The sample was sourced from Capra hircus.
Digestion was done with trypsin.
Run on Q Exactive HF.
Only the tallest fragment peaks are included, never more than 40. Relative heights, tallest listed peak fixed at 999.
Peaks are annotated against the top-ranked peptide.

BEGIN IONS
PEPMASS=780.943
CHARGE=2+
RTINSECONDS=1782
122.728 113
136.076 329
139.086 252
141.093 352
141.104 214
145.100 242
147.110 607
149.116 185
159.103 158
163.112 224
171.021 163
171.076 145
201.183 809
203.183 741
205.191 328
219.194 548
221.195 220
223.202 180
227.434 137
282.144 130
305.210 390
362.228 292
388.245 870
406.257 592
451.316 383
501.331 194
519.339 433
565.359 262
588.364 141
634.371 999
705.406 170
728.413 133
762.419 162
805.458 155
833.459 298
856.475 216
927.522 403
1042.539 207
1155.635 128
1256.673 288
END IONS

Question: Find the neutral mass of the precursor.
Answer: 1559.871 Da, calculated as (m/z − 1.00728) × 2.

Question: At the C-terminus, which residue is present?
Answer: Lysine [K].

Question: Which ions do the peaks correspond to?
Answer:
- y1+ +K[+304.2054], 451.316
- y2+ +N, 565.359
- y3+ +Y, 728.413
- y5+ +GA, 856.475
- y6+ +A, 927.522
- y7+ +N[+0.9840], 1042.539
- y8+ +L, 1155.635
- b1+ +[+304.2054]-T, 406.257
- b2+ +L, 519.339
- b3+ +N[+0.9840], 634.371
- b4+ +A, 705.406
- b5+ +G, 762.419
- b6+ +A, 833.459
- b2-H2O+, 501.331
- imm. Y, 136.076
- cleaved tag, 305.210

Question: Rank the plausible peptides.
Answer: [+304.2054]-TLN[+0.9840]AGAYNK[+304.2054]
Reliability: 99%

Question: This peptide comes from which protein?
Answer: Palmitoyl-protein thioesterase 1 (PPT1, A0A8C2N865), residues 166 to 174.

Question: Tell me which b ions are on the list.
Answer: b1, b2, b3, b4, b5 and b6.